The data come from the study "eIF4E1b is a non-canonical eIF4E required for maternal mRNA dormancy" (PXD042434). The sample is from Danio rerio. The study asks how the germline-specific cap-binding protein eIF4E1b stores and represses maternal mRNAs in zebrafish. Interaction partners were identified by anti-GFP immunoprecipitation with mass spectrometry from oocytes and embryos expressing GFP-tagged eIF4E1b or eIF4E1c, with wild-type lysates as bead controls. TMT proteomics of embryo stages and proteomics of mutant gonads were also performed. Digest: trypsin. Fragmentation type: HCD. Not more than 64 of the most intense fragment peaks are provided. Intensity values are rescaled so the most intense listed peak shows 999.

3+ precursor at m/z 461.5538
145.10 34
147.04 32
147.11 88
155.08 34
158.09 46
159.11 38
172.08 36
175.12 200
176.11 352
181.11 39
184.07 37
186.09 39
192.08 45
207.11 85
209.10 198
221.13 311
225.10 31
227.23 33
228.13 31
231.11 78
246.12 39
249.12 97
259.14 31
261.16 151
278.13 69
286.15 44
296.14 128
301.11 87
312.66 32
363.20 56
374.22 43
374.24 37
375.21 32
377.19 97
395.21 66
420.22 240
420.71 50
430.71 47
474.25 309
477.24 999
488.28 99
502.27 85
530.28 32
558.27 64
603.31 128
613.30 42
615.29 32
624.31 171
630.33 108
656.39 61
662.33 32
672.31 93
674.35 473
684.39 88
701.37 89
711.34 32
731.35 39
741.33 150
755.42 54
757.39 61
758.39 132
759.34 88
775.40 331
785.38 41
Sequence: AHSVYGGSFGGSTR (almost certain)
Modifications: none
Elemental formula: C59H87N19O20
Precursor mass error: +1.5 ppm
Explained intensity: 40%
Cleavages seen: 11 of 13
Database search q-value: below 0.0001
Source protein: Keratin 94 (krt94, Q05AL9)
Location: 36-49
Species: Danio rerio
Neutral mass: 1381.640 Da
Assignments:
- 158.09: y1-NH3
- 175.12: y1
- 181.11: a2
- 209.10: b2
- 225.10: int. HS
- 259.14: y2-NH3
- 278.13: b3-H2O
- 296.14: b3
- 312.66: y6^2
- 363.20: y3
- 377.19: b4-H2O
- 395.21: b4
- 420.22: y4
- 477.24: y5
- 530.28: a5
- 558.27: b5
- 615.29: b6
- 624.31: y6
- 672.31: b7
- 711.34: y7
- 741.33: b8-H2O
Likely also present: FTADNLNK (2+, m/z 461.74): y1 147.11, b2 249.12, y2 261.16, y3 374.24, y4 488.28, y5 603.31, y6 674.35, y7 775.40